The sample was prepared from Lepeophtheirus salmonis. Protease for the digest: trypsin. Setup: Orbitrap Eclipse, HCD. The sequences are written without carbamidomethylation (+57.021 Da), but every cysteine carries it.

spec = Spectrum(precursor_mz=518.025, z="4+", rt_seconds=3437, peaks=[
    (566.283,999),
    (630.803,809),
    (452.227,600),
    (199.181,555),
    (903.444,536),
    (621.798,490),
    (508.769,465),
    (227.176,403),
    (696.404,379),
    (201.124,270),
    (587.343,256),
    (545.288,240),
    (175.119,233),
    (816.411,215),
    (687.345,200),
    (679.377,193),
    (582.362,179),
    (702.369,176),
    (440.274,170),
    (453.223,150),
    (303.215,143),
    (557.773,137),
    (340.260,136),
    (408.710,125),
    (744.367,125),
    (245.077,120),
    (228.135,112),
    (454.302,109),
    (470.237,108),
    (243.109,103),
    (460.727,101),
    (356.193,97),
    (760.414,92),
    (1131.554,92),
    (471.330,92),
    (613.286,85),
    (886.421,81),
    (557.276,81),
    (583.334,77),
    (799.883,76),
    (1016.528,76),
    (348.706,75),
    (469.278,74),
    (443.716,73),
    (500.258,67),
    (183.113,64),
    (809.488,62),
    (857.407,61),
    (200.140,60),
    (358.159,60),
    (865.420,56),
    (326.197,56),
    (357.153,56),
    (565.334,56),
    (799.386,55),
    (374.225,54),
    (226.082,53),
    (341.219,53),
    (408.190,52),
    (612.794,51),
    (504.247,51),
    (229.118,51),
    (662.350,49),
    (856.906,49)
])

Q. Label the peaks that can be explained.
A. 175.119 = y_1 | 303.215 = y_2 | 440.274 = y_3 | 587.343 = y_4 | 702.369 = y_5 | 816.411 = y_6 | 408.710 = y_6++ | 903.444 = y_7 | 452.227 = y_7++ | 1016.528 = y_8 | 508.769 = y_8++ | 1131.554 = y_9 | 566.283 = y_9++ | 630.803 = y_10++ | 687.345 = y_11++ | 744.367 = y_12++ | 865.420 = y_14++ | 227.176 = b_2 | 340.260 = b_3 | 454.302 = b_4 | 582.362 = b_5 | 696.404 = b_6 | 809.488 = b_7 | 799.386 = y_6-NH3 | 886.421 = y_7-NH3 | 443.716 = y_7-NH3++ | 500.258 = y_8-NH3++ | 557.276 = y_9-H2O++ | 557.773 = y_9-NH3++ | 621.798 = y_10-H2O++ | 799.883 = y_13-NH3++ | 856.906 = y_14-NH3++ | 565.334 = b_5-NH3 | 679.377 = b_6-NH3 | 199.181 = a_2 | 183.113 = int(LS-H2O) | 200.140 = int(LN-CO) | 201.124 = int(LS) | 228.135 = int(LN) | 229.118 = int(DL) | 243.109 = int(NQ) | 245.077 = int(ED) | 341.219 = int(ILN) | 356.193 = int(LNQ) | 357.153 = int(NQN) | 358.159 = int(LED) | 469.278 = int(ILNQ) | 470.237 = int(LNQN) | 857.407 = y_14-NH3++ isotope

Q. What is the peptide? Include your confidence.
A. IILNQNLEDLSNDFHKR, probability 0.99

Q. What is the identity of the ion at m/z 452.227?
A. The ion at m/z 452.227 is y_7++, corresponding to the last 7 residues (SNDFHKR), charge 2+.

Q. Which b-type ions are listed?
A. b2, b3, b4, b5, b6 and b7.

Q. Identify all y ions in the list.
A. y1, y2, y3, y4, y5, y6, y7, y8, y9, y10, y11, y12 and y14.